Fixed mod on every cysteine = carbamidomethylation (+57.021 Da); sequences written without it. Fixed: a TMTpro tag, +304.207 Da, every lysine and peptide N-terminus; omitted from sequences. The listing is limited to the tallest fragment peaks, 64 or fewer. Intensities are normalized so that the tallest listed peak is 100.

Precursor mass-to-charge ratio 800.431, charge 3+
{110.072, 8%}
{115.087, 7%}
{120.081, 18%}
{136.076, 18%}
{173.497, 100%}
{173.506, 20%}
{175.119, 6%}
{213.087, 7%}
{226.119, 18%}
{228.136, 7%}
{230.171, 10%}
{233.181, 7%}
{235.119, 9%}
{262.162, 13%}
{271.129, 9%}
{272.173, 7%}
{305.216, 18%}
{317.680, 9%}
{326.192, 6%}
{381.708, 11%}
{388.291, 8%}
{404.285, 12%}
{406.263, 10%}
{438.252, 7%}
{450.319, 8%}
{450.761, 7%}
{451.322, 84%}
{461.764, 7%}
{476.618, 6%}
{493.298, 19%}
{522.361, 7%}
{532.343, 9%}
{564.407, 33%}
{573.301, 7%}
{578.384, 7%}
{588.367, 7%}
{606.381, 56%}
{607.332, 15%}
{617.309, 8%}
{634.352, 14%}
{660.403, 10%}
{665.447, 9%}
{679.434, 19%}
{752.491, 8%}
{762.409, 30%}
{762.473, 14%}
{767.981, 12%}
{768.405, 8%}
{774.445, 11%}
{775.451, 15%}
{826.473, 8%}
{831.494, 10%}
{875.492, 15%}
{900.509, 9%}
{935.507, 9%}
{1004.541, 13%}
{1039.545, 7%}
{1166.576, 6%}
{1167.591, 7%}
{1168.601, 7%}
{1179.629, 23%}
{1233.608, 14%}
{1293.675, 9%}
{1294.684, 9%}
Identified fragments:
ion	m/z
y1	451.322
y2	564.407
b4	762.409
y3	679.434
intact tag	305.216
b5	875.492
b3	634.352
b8	1233.608
y4-64	762.473
b6	1004.541
y4	826.473
y5-17^2	461.764
Proposed peptide: SNQQLENDLNLM(ox)DIK
Est. probability: 0.99
Chemical formula: C89[13C]14H173N23[15N]4O35S
Matched intensity: 29%
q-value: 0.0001
Protein: Ras GTPase-activating-like protein IQGAP1 (Iqgap1, Q9JKF1)
Location: 902-916
Organism: Mus musculus
Measured neutral mass: 2398.271 Da
Looks chimeric with: VGAQNFEDVSYESTLK, 3+, precursor 799.09. Ions: b3 532.343, b4 660.403, y4 752.491, b5 774.445

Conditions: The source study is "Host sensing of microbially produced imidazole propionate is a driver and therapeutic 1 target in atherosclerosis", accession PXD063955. Source organism: Mus musculus. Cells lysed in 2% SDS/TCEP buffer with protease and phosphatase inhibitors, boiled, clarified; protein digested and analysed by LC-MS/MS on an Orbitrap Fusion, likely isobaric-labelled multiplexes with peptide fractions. The protein sample was treated with trypsin for digestion. How were the spectra acquired? On Orbitrap Fusion, using HCD.